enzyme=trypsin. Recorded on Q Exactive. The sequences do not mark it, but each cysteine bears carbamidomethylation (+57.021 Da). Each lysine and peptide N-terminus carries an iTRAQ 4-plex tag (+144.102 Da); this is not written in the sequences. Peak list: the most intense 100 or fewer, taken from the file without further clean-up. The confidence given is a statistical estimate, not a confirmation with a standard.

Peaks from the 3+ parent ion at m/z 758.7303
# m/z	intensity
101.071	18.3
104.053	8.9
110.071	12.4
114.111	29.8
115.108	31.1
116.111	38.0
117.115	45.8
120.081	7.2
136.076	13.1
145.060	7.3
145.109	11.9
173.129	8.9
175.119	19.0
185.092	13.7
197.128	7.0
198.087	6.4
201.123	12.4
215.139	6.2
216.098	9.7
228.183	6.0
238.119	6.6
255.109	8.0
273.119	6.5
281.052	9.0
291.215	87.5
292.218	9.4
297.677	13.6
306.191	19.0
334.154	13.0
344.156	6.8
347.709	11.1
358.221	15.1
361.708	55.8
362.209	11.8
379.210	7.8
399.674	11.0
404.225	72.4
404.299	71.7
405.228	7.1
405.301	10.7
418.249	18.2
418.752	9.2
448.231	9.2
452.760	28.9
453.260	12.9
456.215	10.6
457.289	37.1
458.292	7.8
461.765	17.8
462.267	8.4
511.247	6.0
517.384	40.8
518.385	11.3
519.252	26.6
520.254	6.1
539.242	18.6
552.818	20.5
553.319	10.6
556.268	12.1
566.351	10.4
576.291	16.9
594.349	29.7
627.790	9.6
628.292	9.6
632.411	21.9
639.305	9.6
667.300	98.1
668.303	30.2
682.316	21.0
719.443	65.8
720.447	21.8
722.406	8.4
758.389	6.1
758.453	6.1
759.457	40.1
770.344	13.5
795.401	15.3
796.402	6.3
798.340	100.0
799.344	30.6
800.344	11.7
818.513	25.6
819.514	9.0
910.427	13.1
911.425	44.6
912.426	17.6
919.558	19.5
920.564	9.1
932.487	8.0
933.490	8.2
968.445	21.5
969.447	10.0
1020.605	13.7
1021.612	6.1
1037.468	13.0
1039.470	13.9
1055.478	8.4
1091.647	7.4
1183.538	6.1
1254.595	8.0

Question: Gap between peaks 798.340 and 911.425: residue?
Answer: Subtraction gives 113.085, which matches the residue mass of leucine or isoleucine (L/I) (113.084).

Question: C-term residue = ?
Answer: K (lysine).

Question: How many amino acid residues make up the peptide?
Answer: The peptide has 18 residues.

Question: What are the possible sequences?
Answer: SFCQMLGSQATTVSDILK
Match confidence: very high, 99%

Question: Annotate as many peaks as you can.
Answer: immonium Q at 101.071, immonium M at 104.053, reporter ion at 114.111, reporter ion at 115.108, reporter ion at 116.111, reporter ion at 117.115, immonium F at 120.081, internal GS at 145.060, whole tag at 145.109, internal TV-CO at 173.129, internal SQ-H2O at 198.087, internal TV at 201.123, internal SQ at 216.098, internal GSQ-H2O at 255.109, internal GSQ at 273.119, y1+ at 291.215, y1+ M+1 at 292.218, internal GSQA at 344.156, b2+ at 379.210, y2+ at 404.299, y2+ M+1 at 405.301, a3+ at 511.247, y3+ at 517.384, y3+ M+1 at 518.385, b3+ at 539.242, y4+ at 632.411, a4+ at 639.305, b4+ at 667.300, b4+ M+1 at 668.303, y5+ at 719.443, y5+ M+1 at 720.447, a5+ at 770.344, b5+ at 798.340, b5+ M+1 at 799.344, b5+ M+2 at 800.344, y6+ at 818.513, y6+ M+1 at 819.514, b6+ at 911.425, b6+ M+1 at 912.426, y7+ at 919.558, y7+ M+1 at 920.564, b7+ at 968.445, b7+ M+1 at 969.447, y8+ at 1020.605, y8+ M+1 at 1021.612, b8-H2O+ at 1037.468, b8+ at 1055.478, y9+ at 1091.647, b9+ at 1183.538

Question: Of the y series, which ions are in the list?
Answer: y1, y2, y3, y4, y5, y6, y7, y8 and y9.